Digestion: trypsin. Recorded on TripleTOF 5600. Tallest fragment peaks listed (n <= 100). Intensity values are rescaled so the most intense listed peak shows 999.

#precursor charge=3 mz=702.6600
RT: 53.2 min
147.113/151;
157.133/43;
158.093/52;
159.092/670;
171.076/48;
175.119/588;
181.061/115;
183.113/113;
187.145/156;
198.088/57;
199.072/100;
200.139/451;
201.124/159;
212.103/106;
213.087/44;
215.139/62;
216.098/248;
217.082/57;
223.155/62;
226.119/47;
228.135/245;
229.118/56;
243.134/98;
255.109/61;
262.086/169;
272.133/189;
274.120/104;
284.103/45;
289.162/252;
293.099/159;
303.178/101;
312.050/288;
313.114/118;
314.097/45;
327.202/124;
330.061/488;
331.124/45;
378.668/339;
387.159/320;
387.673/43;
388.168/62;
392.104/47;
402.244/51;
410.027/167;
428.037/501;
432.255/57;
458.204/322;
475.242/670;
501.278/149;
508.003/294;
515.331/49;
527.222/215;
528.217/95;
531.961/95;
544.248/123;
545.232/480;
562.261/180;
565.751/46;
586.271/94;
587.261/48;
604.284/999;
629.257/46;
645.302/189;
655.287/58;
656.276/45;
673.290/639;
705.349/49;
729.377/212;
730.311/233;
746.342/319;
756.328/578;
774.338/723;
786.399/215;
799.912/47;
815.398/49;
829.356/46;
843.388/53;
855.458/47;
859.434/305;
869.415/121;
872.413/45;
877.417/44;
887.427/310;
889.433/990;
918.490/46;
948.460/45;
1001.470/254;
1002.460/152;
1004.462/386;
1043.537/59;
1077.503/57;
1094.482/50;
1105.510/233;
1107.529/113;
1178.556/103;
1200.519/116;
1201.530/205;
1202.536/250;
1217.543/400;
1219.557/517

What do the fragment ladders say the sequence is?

Precursor neutral mass is 2104.958 Da (m/z 702.6600, charge state 3+).

y series (read from the C-terminus; start 19.018, water plus a proton):
y1 175.119: +156.101 = R
y2 289.162: +114.043 = N
y3 475.242: +186.080 = W
y4 604.284: +129.042 = E
y6 889.433: +285.149 = perhaps E + R, or V + W (order unknown)
y7 1004.462: +115.029 = D
y8 1105.510: +101.048 = T
y9 1219.557: +114.047 = N
MH+ minus the last y ion: 886.41 = a gap, left open

With a proton (1.007) as the starting point, the b ladder from the N-terminus reads:
b2 272.133: +271.126 = perhaps D + R (order unknown)
b3 387.159: +115.026 = D
b4 458.204: +71.045 = A
b5 545.232: +87.028 = S
b6 673.290: +128.058 = Q
b7 774.338: +101.048 = T
b8 887.427: +113.089 = L/I
b9 1001.470: +114.043 = N
b11 1217.543: +216.073 = perhaps D + T, or E + S (order unknown)

That gives [271.126 Da]DASQTLNTD[285.149 Da]EWNR; these steps do not settle the rest. Each L may be isoleucine.

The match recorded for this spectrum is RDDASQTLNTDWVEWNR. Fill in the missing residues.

RD accounts for the 271.126 gap (calc. 271.128).
WV accounts for the 285.149 gap (calc. 285.148).
Peptide mass: 2104.956 Da (calculated).

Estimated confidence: secure, 99%
Peak labels:
604.284  y4
889.433  y6
774.338  b7
159.092  Imm-W
475.242  y3
673.290  b6
175.119  y1
756.328  b7-H2O
1219.557  y9
545.232  b5
200.139  internal LN-CO
1217.543  b11
1004.462  y7
378.668  b7-H2O 2+
458.204  b4
387.159  b3
746.342  a7
887.427  b8
859.434  a8
1001.470  b9
289.162  y2
1202.536  y9-NH3
216.098  internal SQ
228.135  internal LN
1105.510  y8
527.222  b5-H2O
1201.530  y9-H2O
272.133  b2
201.124  internal VE-CO
187.145  internal TL-CO
544.248  y8-H2O 2+
869.415  b8-H2O
313.114  internal NTD-H2O
1200.519  b11-NH3
199.072  internal TD-H2O
586.271  y4-H2O
215.139  internal TL
255.109  b2-NH3
655.287  b6-H2O
217.082  internal TD
198.088  internal SQ-H2O
229.118  internal VE
158.093  y1-NH3
587.261  y4-NH3
872.413  y6-NH3
331.124  internal NTD
387.673  b7 2+